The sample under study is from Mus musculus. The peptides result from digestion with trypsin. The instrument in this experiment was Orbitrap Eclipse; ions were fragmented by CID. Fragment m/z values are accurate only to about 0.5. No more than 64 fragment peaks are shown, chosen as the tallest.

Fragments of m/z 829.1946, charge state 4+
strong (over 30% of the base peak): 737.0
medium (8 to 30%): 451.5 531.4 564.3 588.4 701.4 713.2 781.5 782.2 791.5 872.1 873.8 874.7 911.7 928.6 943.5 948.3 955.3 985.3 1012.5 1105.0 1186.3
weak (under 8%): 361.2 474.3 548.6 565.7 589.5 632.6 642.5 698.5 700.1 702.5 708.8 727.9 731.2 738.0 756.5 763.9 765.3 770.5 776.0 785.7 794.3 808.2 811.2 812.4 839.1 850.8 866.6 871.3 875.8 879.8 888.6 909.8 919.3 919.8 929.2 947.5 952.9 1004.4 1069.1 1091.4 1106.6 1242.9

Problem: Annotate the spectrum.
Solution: y3+ (361.2) | y4+ (474.3) | y5+ (531.4) | y6+ (588.4) | y7+ (701.4) | y7+ iso1 (702.5) | b14+++ (737.0) | b8++ (781.5) | y8-H2O+ (812.4) | b9++ (839.1) | b10++ (874.7) | y9+ (943.5) | b11++ (948.3) | b12++ (1012.5) | b13++ (1069.1) | b14++ (1105.0) | y10+ (1106.6) | b15++ (1186.3) | b16++ (1242.9)

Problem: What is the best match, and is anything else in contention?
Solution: [+304.2071]-QPLDEELK[+304.2071]DAFQNAYLELGGLGER
Probability correct: 0.99
Other candidates: none

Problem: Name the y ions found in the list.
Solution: y3, y4, y5, y6, y7, y9 and y10.